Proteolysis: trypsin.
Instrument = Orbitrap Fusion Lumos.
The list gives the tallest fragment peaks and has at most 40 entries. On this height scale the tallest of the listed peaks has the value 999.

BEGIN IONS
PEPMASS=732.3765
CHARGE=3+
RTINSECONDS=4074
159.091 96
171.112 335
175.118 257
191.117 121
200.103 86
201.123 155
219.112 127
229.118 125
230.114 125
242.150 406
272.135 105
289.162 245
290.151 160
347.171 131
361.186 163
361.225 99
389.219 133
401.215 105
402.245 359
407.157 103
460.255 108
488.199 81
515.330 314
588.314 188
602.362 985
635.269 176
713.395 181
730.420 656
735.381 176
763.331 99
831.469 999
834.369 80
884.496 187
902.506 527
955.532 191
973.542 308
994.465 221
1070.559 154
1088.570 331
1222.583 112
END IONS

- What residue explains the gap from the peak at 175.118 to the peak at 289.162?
  The observed gap, 114.044, agrees with the residue mass of asparagine (N), 114.043.

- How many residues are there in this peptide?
  The peptide has 21 residues.

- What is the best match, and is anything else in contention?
  - VAAFAQFGSDLDAATQSLLNR | high, 99%

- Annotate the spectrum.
  831.469 [y7] | 602.362 [y5] | 730.420 [y6] | 902.506 [y8] | 242.150 [b3] | 402.245 [y3] | 171.112 [b2] | 1088.570 [y10] | 515.330 [y4] | 973.542 [y9] | 175.118 [y1] | 289.162 [y2] | 994.465 [b10] | 955.532 [y9-H2O] | 588.314 [b6] | 884.496 [y8-H2O] | 713.395 [y6-NH3] | 735.381 [b7] | 361.186 [AAFA internal] | 290.151 [AAF internal] | 201.123 [SL internal] | 1070.559 [y10-H2O] | 389.219 [b4] | 347.171 [FAQ internal] | 219.112 [AF internal] | 230.114 [TQ internal] | 229.118 [DL internal] | 191.117 [AF-CO internal] | 1222.583 [b12] | 460.255 [b5] | 272.135 [y2-NH3] | 407.157 [FGSD internal] | 361.225 [a4] | 200.103 [AQ internal]

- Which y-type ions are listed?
  y1, y2, y3, y4, y5, y6, y7, y8, y9 and y10.

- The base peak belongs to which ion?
  The peak at m/z 831.469 is assigned to y7, which represents the last 7 residues (TQSLLNR), charge 1+.